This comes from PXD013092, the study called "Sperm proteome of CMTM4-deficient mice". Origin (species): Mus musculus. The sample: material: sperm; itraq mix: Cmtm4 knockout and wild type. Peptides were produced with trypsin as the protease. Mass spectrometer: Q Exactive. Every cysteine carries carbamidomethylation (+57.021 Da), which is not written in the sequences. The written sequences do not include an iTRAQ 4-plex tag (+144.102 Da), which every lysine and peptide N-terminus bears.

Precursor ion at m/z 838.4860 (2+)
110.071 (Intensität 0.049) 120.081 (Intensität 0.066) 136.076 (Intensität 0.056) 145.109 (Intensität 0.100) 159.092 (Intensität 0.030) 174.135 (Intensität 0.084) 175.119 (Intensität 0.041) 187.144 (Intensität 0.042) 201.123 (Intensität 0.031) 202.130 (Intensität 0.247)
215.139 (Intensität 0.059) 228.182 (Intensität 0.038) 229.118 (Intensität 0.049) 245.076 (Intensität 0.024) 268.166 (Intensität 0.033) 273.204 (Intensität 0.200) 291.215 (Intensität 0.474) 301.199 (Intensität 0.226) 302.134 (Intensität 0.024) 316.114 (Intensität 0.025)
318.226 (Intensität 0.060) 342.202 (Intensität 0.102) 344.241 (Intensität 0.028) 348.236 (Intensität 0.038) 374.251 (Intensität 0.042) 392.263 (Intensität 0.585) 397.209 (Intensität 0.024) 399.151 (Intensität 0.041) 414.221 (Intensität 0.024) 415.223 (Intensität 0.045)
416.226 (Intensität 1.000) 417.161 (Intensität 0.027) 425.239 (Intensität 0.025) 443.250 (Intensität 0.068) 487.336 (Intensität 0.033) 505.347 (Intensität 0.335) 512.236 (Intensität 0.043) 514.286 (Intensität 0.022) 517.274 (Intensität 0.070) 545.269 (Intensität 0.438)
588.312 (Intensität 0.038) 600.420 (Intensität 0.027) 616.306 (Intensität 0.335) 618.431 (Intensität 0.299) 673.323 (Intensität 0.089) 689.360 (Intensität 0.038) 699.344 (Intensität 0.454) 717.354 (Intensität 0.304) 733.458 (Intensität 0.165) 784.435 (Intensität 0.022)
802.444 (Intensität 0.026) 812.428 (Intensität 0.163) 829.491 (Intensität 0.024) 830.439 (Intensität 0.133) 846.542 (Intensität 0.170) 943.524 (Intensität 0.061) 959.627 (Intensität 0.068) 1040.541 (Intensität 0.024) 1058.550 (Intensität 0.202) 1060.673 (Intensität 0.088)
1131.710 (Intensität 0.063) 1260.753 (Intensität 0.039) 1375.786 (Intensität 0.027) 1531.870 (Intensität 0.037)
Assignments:
mz,ion
291.215,y_1 +K
392.263,y_2 +T
505.347,y_3 +L
618.431,y_4 +I
733.458,y_5 +D
846.542,y_6 +I
959.627,y_7 +I
1060.673,y_8 +T
1131.710,y_9 +A
1260.753,y_10 +E
1375.786,y_11 +D
202.130,b_1 +G
301.199,b_2 +V
416.226,b_3 +D
545.269,b_4 +E
616.306,b_5 +A
717.354,b_6 +T
830.439,b_7 +I
943.524,b_8 +I
1058.550,b_9 +D
374.251,y_2-H2O
487.336,y_3-H2O
600.420,y_4-H2O
699.344,b_6-H2O
812.428,b_7-H2O
1040.541,b_9-H2O
174.135,a_1
273.204,a_2
517.274,a_4
588.312,a_5
689.360,a_6
802.444,a_7
829.491,prec-H2O(2+)
187.144,int(TI-CO)
201.123,int(ID-CO)
215.139,int(TI)
229.118,int(ID)
245.076,int(DE)
302.134,int(EAT)
316.114,int(DEA)
342.202,int(IID)
417.161,int(DEAT)
443.250,int(TIID)
145.109,intact tag
Assignment: GVDEATIIDILTK
P(correct): 0.99
Modifications: only the fixed ones; Elemental formula: C69[13C]6H130N16[15N]2O24; Calculated monoisotopic mass: 1674.9647 Da; Mass error: -4.3 ppm; Protein match: Annexin A1 (Anxa1, P10107); Location: 59-71; Protein's organism: Mus musculus; Measured neutral mass: 1674.957 Da